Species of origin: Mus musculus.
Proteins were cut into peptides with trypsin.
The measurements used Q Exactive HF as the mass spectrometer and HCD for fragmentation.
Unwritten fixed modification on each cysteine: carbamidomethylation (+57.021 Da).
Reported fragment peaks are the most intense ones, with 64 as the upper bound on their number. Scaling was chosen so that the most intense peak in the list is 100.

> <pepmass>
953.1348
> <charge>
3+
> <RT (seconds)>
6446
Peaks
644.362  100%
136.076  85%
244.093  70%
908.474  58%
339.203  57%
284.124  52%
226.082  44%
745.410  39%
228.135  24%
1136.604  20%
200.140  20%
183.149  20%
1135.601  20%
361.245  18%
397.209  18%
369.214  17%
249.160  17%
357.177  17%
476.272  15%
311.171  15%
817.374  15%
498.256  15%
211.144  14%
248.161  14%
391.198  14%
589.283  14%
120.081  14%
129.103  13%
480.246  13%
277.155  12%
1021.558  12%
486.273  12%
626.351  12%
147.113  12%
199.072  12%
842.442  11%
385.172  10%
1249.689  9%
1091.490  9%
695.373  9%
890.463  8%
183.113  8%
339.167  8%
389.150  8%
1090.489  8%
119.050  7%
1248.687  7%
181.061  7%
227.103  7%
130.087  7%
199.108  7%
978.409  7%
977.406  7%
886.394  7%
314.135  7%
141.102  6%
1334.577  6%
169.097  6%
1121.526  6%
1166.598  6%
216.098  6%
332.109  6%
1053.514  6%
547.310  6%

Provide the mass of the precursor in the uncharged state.
In daltons, 2856.383, from (m/z − 1.00728) × 3.

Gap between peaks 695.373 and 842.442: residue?
A gap of 147.069 fits phenylalanine (F), residue mass 147.068.

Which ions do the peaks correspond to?
644.362 y6, 136.076 imm. Y, 244.093 b2, 908.474 y8, 339.203 internal PLQ, 284.124 internal PAD, 226.082 b2-H2O, 745.410 y7, 228.135 internal NI, 1136.604 y10 iso1, 200.140 internal NI-CO, 183.149 internal IP-CO, 1135.601 y10, 361.245 y3, 397.209 internal PADL, 249.160 internal LY-CO, 357.177 b3, 476.272 y4, 498.256 internal PADLT, 211.144 internal IP, 248.161 y2, 391.198 internal YLN, 120.081 imm. F, 129.103 y1-H2O, 277.155 internal LY, 1021.558 y9, 486.273 internal PLQF, 626.351 y6-H2O, 147.113 y1, 842.442 b7, 385.172 internal TPAD, 1249.689 y11 iso1, 695.373 b6, 890.463 y8-H2O, 339.167 b3-H2O, 389.150 internal DCL, 1248.687 y11, 130.087 y1-NH3, 199.108 internal TP, 141.102 internal PA-CO, 169.097 internal PA, 216.098 a2, 332.109 internal SED, 547.310 y5

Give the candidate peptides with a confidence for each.
ENIPLQFSEDCLYLNIYTPADLTK (very likely)